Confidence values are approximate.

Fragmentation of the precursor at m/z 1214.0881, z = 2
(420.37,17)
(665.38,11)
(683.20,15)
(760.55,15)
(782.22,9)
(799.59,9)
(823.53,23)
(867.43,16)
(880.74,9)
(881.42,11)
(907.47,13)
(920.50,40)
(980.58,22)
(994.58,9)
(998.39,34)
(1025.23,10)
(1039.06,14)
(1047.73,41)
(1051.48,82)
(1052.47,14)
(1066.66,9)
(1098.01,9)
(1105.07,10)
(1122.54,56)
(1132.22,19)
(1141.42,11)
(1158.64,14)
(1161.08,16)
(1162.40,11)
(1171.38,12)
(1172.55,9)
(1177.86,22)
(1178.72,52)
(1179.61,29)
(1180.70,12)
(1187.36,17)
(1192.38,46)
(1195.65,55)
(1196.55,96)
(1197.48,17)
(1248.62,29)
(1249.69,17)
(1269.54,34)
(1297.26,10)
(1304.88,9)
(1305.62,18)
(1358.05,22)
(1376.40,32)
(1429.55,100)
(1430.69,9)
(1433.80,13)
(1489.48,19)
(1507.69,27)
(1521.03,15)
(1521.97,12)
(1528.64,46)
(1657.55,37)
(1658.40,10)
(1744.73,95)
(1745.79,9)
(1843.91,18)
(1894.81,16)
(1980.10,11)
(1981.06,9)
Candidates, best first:
1) ITVQAAVSEVC(+57.02)FAMC(+57.02)NLIDSAK (very strong, 99%)
Modified residues: carbamidomethylation on C11 and carbamidomethylation on C15
Chemical formula: C103H171N27O34S3
Monoisotopic mass: 2426.1644 Da
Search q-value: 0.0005
Taxon: Saccharomyces cerevisiae
Residues the ladder does not order: I1-A6, N16-L17, I18-K22
Peak assignments: 1429.55 (y12); 1744.73 (y15); 1051.48 (y9); 1122.54 (y10); 1528.64 (y13); 920.50 (y8); 1657.55 (y14); 1269.54 (y11); 998.39 (b10); 1507.69 (b14); 980.58 (b10-H2O); 1305.62 (b12); 1843.91 (y16); 1894.81 (b17); 760.55 (y7); 1158.64 (b11); 1052.47 (y9 13C); 881.42 (b9-H2O); 1141.42 (b11-NH3); 665.38 (b7-H2O); 1658.40 (y14 13C); 1430.69 (y12 13C); 1745.79 (y15 13C); 1098.01 (y20-H2O++)

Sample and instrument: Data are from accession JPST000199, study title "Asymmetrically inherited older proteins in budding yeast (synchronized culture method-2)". Sample: Saccharomyces cerevisiae. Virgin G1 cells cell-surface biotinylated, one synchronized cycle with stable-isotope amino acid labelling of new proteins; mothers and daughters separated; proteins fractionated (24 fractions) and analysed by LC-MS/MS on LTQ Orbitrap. Sample details: run type: fraction series; material: daughter cells; time: one synchronized cell cycle from virgin G1 cells; fraction: 4. Proteins were digested with trypsin. Instrument: LTQ Orbitrap. Fragment tolerance: 0.5 m/z.